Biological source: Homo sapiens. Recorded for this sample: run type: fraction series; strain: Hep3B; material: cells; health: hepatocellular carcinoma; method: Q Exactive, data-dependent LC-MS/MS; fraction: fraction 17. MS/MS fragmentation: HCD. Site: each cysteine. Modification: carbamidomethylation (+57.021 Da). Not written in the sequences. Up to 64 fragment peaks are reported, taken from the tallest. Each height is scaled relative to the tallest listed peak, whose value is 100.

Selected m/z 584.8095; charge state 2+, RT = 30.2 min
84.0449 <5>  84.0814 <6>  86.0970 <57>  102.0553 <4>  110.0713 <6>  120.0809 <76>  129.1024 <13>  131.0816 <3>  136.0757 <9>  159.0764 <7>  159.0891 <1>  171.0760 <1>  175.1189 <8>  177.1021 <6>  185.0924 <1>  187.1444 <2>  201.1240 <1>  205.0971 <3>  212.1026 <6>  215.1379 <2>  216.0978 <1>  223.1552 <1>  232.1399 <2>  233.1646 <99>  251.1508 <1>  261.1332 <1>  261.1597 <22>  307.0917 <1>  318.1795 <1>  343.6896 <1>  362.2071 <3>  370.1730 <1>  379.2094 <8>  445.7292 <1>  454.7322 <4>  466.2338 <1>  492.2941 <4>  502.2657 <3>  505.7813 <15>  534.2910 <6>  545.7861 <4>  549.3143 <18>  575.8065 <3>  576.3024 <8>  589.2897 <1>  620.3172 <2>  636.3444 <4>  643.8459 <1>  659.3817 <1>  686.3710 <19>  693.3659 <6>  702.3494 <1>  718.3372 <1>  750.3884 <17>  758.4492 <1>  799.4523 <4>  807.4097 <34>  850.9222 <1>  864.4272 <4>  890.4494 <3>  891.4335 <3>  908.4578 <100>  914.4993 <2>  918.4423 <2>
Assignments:
175.1189	y1 +R
379.2094	y3 +GF
492.2941	y4 +I
549.3143	y5 +G
636.3444	y6 +S
693.3659	y7 +G
750.3884	y8 +G
807.4097	y9 +G
908.4578	y10 +T
454.7322	y10^2
261.1597	b2 +FI
362.2071	b3 +T
890.4494	y10-H2O
891.4335	y10-NH3
445.7292	y10-H2O^2
502.2657	y11-H2O^2
233.1646	a2
575.8065	prec-H2O^2
131.0816	int TG-CO
159.0764	int TG
177.1021	int GF-CO
187.1444	int IT-CO
205.0971	int GF
215.1379	int IT
216.0978	int TGG
318.1795	int IGF
86.0970	L/I immonium
120.0809	F immonium
Match: FITGGGSGIGFR (99%)
Molecular formula: C53H81N15O15
Calculated mass: 1167.6037 Da
Precursor mass error: +0.7 ppm
Protein match: Peroxisomal 2,4-dienoyl-CoA reductase [(3E)-enoyl-CoA-producing] (DECR2, Q9NUI1)
Location: 32-43
Species: Homo sapiens
Neutral mass: 1167.604 Da